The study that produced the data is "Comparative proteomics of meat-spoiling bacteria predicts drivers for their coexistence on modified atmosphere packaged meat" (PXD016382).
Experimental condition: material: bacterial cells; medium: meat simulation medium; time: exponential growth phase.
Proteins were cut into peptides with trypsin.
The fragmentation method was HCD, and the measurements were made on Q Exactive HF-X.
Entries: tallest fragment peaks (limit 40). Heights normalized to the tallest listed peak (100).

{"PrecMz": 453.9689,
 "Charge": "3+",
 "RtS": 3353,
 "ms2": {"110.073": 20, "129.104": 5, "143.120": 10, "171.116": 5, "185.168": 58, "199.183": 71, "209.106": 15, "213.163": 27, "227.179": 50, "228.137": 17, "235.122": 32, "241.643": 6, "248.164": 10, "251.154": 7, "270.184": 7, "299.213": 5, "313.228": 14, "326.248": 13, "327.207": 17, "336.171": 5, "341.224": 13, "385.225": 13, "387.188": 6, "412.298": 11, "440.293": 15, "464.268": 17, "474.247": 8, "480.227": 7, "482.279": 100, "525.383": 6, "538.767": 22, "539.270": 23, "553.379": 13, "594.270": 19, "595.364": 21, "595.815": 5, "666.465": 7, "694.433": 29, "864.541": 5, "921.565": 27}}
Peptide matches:
  LLVLGGIVIPHTK - confident, 99%
Chemical formula: C65H114N16O15
Calculated monoisotopic mass: 1358.8650 Da
Explained intensity: 79%
Cleavages seen: 10 of 12
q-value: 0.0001
Source protein: 2-C-methyl-D-erythritol 2,4-cyclodiphosphate synthase (ispF, A0A1D2JVB8)
Location: 19-31
Organism: Brochothrix thermosphacta
Observed mass: 1358.885 Da
Residues whose order the peaks leave open: T12-K13
Peak labels: 248.164 y2 | 385.225 y3 | 482.279 y4 | 241.643 y4^2 | 595.364 y5 | 694.433 y6 | 864.541 y8 | 921.565 y9 | 227.179 b2 | 326.248 b3 | 553.379 b6 | 666.465 b7 | 129.104 y1-H2O | 464.268 y4-H2O | 199.183 a2 | 525.383 a6 | 143.120 LG-CO internal | 171.116 LG internal | 185.168 LV-CO internal | 213.163 LV internal | 228.137 LGG internal | 235.122 PH internal | 270.184 VLG internal | 327.207 VLGG internal | 336.171 PHT internal | 341.224 LGGI internal | 110.073 imm. H